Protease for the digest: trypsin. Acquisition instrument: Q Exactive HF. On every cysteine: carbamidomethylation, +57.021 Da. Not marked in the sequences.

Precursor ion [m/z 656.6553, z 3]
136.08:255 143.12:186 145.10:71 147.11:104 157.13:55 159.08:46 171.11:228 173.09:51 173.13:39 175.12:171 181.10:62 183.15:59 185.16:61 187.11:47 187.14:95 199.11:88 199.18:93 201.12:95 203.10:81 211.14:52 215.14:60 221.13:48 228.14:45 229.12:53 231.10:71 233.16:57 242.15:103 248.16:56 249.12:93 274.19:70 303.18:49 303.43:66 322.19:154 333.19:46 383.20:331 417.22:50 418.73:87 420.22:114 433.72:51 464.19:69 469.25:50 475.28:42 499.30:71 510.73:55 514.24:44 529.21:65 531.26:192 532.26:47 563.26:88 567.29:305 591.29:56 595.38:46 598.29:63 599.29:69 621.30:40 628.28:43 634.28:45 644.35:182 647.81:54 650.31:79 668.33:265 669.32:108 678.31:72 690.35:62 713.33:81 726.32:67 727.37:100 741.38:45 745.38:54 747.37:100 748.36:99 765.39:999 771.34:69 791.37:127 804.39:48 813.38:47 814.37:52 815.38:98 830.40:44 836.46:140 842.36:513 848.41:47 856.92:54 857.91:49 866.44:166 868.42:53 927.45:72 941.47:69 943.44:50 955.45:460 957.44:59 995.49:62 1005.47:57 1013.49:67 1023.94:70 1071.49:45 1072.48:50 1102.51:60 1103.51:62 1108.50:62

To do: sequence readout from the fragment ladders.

At charge 3+, a precursor m/z of 656.6553 gives a neutral mass of 1966.944 Da.

y series, reading in from the C-terminus, initial value water plus a proton (19.018):
y1 175.12: +156.10 = R
y3 333.19: +158.07 = possibly A + S, or G + T
y4 420.22: +87.03 = S
y5 567.29: +147.07 = F
y6 668.33: +101.04 = T
y7 765.39: +97.06 = P
y8 866.44: +101.05 = T
y9 1013.49: +147.05 = F
From: last y ion; to: whole peptide (MH+); difference: 954.46 = a gap, left open

b series, N-terminal residue first, counted from a proton (1.007):
b(n) 322.19: +321.18 = a gap, left open
b(n) 469.25: +147.06 = F
b(n) 598.29: +129.04 = E
b(n) 713.33: +115.04 = D
b(n) 842.36: +129.03 = E
b(n) 955.45: +113.09 = L/I
b(n) 1102.51: +147.06 = F

From these steps alone: <gap 321.18>FEDELFTPTFS<gap 158.07>R. Any L could be I.

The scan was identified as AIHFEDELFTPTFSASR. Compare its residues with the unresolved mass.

- AIH: calculated 321.180, observed 321.18
- AS: calculated 158.069, observed 158.07
Calculated mass 1966.942 Da; observed 1966.944 Da.

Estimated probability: 0.99
Identified fragments: 175.12: y1; 333.19: y3; 420.22: y4; 567.29: y5; 668.33: y6; 765.39: y7; 383.20: y7(2+); 866.44: y8; 433.72: y8(2+); 1013.49: y9; 322.19: b3; 469.25: b4; 598.29: b5; 713.33: b6; 842.36: b7; 955.45: b8; 1102.51: b9; 747.37: y7-H2O; 748.36: y7-NH3; 995.49: y9-H2O; 815.38: y14-NH3(2+); 157.13: a2; 814.37: a7; 927.45: a8; 159.08: int(SA); 171.11: int(TP-CO); 181.10: int(TP-H2O); 199.11: int(TP); 221.13: int(FT-CO); 249.12: int(FT); 529.21: int(HFED); 1103.51: b9 M+1